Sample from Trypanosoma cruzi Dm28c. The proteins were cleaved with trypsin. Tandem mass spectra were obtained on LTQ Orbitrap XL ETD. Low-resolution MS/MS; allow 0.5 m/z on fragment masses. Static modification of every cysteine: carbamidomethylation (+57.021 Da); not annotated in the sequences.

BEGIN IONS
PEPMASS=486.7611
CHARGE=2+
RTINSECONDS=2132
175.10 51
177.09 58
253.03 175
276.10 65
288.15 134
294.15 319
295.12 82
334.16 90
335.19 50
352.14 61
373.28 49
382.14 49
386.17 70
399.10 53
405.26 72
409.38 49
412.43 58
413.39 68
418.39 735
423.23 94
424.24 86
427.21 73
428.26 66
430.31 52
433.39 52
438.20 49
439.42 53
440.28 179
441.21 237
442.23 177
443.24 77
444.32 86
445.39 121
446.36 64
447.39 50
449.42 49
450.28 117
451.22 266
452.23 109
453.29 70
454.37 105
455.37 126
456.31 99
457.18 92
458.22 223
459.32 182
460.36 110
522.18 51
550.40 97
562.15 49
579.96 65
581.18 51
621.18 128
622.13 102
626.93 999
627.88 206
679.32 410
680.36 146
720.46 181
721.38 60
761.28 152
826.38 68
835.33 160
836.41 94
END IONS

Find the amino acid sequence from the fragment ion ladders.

With m/z 486.7611 and charge 2+, the precursor has a neutral mass of 971.508 Da.

With water plus a proton (19.018) as the starting point, the y ladder from the C-terminus reads:
y2 294.15: +275.13 = a gap that may be C(+57.02) + D, or F + K/Q, or K/Q + M(+15.99) (this step gives no order)
y3 423.23: +129.08 = E
y(n) 720.46: +297.23 = a gap that may be C(+57.02) + H (this step gives no order)
y(n) 835.33: +114.87 = D
Whole peptide (MH+) minus the last y ion: 137.18 = H

b fragments, read from the N-terminus, starting with one proton (1.007):
b2 253.03: +252.02 = a gap that may be D + H (this step gives no order)
b3 352.14: +99.11 = V
b4 451.22: +99.08 = V
b5 550.40: +99.18 = V
b6 679.32: +128.92 = E
b7 826.38: +147.06 = F
Last b ion to whole peptide (MH+, less water): 128.12 = K/Q

The matched peptide is HDVVVEFK, calculated mass 971.508 Da. Note that the steps do not separate K from Q.

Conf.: near certain, 99%
Explained peaks: 294.15 y2; 423.23 y3; 720.46 y6; 835.33 y7; 418.39 y7++; 253.03 b2; 352.14 b3; 451.22 b4; 550.40 b5; 679.32 b6; 826.38 b7; 276.10 y2-H2O; 405.26 y3-H2O; 334.16 b3-H2O; 452.23 b4 iso1; 680.36 b6 iso1; 721.38 y6 iso1; 836.41 y7 iso1